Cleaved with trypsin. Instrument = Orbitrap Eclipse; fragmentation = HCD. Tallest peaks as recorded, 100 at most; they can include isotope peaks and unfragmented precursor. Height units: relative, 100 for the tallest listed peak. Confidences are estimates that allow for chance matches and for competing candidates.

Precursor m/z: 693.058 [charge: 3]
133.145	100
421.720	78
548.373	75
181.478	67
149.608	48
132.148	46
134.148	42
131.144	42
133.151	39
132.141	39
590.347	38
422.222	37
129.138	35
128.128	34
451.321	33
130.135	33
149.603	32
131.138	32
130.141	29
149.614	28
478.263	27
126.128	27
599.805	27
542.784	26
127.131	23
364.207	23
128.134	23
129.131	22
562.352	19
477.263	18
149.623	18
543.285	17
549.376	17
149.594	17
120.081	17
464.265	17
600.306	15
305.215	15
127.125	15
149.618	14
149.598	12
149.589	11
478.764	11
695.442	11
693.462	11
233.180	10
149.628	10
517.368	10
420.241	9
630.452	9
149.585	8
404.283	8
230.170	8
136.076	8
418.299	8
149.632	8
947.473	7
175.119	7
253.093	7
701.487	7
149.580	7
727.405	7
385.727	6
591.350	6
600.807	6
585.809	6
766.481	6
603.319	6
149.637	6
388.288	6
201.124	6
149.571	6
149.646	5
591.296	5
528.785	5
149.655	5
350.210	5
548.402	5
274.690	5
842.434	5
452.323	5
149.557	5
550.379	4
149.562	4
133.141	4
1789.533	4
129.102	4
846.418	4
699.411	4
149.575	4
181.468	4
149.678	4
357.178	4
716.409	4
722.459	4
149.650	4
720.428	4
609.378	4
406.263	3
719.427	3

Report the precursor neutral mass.
Taking the proton mass 1.00728 off the m/z and then multiplying by 3 gives 2076.152 Da.

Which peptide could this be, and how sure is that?
(+304.21)-DGIHN(+0.98)LENIAFPK(+304.21), very strong, 99%

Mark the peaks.
451.321,y1
548.373,y2
274.690,y2++
695.442,y3
766.481,y4
420.241,b1
477.263,b2
590.347,b3
727.405,b4
364.207,b4++
842.434,b5
421.720,b5++
478.263,b6++
542.784,b7++
599.805,b8++
591.296,b8-NH3++
562.352,a3
699.411,a4
253.093,int HN(+0.98)
357.178,int LEN
120.081,immonium F
305.215,intact tag
126.128,tag reporter
127.125,tag reporter
127.131,tag reporter
128.128,tag reporter
128.134,tag reporter
129.131,tag reporter
129.138,tag reporter
130.135,tag reporter
130.141,tag reporter
131.138,tag reporter
131.144,tag reporter
132.141,tag reporter
132.148,tag reporter
133.141,tag reporter
133.145,tag reporter
133.151,tag reporter
134.148,tag reporter
422.222,b5++ isotope
452.323,y1 isotope
478.764,b6++ isotope
543.285,b7++ isotope
549.376,y2 isotope
550.379,y2 2nd isotope
591.350,b3 isotope
600.306,b8++ isotope
600.807,b8++ 2nd isotope

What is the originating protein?
Proteasome subunit beta type-2 (Psmb2, Q9R1P3, Mus musculus), residues 186 to 198.

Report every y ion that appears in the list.
y1, y2, y3 and y4.